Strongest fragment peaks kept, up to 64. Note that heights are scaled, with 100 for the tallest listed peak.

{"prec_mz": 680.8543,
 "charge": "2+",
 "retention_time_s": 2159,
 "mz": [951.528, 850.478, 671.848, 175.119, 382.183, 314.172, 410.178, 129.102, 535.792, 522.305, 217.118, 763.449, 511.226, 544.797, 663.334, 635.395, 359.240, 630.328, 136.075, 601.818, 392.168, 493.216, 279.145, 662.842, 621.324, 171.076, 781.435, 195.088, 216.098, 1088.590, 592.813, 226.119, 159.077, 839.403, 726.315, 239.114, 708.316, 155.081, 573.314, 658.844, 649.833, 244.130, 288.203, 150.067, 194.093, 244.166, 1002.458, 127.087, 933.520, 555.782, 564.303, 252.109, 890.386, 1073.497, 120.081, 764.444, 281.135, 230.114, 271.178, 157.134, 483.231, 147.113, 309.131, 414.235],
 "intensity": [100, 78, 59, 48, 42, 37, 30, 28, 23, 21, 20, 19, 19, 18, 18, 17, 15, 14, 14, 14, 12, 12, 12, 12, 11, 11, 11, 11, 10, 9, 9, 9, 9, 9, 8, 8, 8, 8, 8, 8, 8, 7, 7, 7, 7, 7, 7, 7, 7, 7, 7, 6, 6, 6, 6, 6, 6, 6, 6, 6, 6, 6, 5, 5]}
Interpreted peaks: y1 +R at 175.119; y2 +I at 288.203; y3 +A at 359.240; y4 +Y at 522.305; y6 +QI at 763.449; y7 +S at 850.478; y8 +T at 951.528; y9 +H at 1088.590; y9(2+) at 544.797; y11(2+) +GG at 601.818; y12(2+) +G at 630.328; b2 +TG at 159.077; b3 +G at 216.098; b5 +GH at 410.178; b6 +T at 511.226; b8 +SQ at 726.315; b9 +I at 839.403; b10 +Y at 1002.458; b11 +A at 1073.497; y2-17 at 271.178; y8-18 at 933.520; y9-18(2+) at 535.792; y10-18(2+) at 564.303; y11-18(2+) at 592.813; y12-18(2+) at 621.324; b5-18 at 392.168; b6-18 at 493.216; a5 at 382.183; a6 at 483.231; precursor-18(2+) at 671.848; int GH at 195.088; int HT at 239.114; int GGH at 252.109; int GGGH at 309.131; Imm-Y at 136.075
Candidates, best first:
1) TGGGHTSQIYAIR 99%
Elemental formula: C58H93N19O19 | Precursor error: +3.3 ppm | Bond coverage: 12 of 12 | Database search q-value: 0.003

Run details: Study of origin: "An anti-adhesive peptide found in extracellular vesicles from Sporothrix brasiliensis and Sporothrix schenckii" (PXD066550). The sample is from Sporothrix sp. The proteins underwent trypsin digestion. The peptide ions were fragmented by HCD; the mass spectrometer was Orbitrap Exploris 480.